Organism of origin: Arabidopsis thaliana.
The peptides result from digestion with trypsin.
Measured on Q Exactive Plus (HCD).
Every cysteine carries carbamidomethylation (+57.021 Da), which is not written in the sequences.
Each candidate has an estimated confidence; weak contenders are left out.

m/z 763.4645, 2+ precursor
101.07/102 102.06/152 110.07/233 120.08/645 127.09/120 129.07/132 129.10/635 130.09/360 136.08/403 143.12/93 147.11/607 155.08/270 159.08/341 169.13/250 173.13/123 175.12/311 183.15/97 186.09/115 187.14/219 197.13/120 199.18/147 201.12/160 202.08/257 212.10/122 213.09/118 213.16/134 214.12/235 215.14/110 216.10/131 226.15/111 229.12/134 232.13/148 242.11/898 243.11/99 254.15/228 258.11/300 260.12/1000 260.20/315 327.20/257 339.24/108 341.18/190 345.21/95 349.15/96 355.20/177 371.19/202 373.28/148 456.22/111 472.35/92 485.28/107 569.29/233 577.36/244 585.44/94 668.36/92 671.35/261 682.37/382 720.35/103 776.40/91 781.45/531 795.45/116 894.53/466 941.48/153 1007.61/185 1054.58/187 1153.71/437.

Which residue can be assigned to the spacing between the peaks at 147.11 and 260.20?
The interval measures 113.09 and matches leucine or isoleucine (L/I), residue mass 113.08.

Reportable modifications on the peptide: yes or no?
No.

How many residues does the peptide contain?
It contains 14 residues.

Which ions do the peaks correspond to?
[(147.11, "y(1) +K"), (260.20, "y(2) +I"), (373.28, "y(3) +L"), (472.35, "y(4) +V"), (585.44, "y(5) +L"), (1153.71, "y(10)"), (577.36, "y(10)(2+)"), (159.08, "b(2) +TG"), (260.12, "b(3) +T"), (941.48, "b(9)"), (1054.58, "b(10) +L"), (129.10, "y(1)-H2O"), (130.09, "y(1)-NH3"), (242.11, "b(3)-H2O"), (355.20, "b(4)-H2O"), (232.13, "a(3)"), (341.18, "int(PDK)"), (569.29, "int(PDKDI)")]

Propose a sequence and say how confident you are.
1. TGTIPDKDILVLIK (confidence 0.99)